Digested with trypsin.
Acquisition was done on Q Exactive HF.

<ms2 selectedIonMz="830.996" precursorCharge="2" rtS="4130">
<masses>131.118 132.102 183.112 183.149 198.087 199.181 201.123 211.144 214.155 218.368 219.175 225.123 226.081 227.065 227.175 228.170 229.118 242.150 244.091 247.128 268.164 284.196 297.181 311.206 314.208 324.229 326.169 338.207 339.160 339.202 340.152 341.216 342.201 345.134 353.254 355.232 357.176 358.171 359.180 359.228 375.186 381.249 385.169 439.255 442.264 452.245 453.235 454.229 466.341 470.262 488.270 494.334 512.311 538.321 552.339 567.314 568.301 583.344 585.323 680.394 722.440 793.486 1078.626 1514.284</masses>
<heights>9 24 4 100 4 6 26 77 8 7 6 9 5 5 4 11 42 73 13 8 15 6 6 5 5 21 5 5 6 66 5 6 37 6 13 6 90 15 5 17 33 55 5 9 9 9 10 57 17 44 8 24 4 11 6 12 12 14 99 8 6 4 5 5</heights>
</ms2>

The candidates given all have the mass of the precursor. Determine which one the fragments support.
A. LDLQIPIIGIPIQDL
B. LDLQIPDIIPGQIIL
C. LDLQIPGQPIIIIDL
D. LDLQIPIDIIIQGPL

Result: A, LDLQIPIIGIPIQDL.

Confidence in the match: secure, 99%
Peak annotations: 132.102 y1 | 201.123 a2 | 229.118 b2 | 247.128 y2 | 268.164 int. GIP | 284.196 int. IIG | 314.208 a3 | 324.229 int. IPI | 339.202 int. QIP | 342.201 b3 | 355.232 int. LQI | 357.176 y3-H2O | 375.186 y3 | 381.249 int. PIIG | 442.264 a4 | 452.245 b4-H2O | 453.235 b4-NH3 | 454.229 int. PIQD | 470.262 b4 | 488.270 y4 | 494.334 int. PIIGI | 567.314 y5-H2O | 568.301 y5-NH3 | 583.344 b5 | 585.323 y5 | 680.394 b6 | 793.486 b7